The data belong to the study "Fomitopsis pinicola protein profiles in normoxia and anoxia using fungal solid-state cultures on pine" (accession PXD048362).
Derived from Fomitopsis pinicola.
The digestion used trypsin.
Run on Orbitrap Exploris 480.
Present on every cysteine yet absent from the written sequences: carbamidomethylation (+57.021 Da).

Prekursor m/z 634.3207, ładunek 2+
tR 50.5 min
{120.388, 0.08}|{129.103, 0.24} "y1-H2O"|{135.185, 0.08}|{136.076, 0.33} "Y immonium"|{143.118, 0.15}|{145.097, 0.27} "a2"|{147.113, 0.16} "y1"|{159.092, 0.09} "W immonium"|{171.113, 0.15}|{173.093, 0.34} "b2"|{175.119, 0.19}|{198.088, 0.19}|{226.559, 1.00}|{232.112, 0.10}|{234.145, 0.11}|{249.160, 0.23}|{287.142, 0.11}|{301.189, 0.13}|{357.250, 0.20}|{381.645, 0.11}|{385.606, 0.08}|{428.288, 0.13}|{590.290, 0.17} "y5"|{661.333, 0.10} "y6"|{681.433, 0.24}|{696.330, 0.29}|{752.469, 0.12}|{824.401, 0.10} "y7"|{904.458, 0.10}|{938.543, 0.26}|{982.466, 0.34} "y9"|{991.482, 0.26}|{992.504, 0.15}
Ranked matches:
  TAIGTYAGAWEK (0.99)
Mods: none
Monoisotopic mass: 1266.6245 Da
Measured neutral mass: 1266.627 Da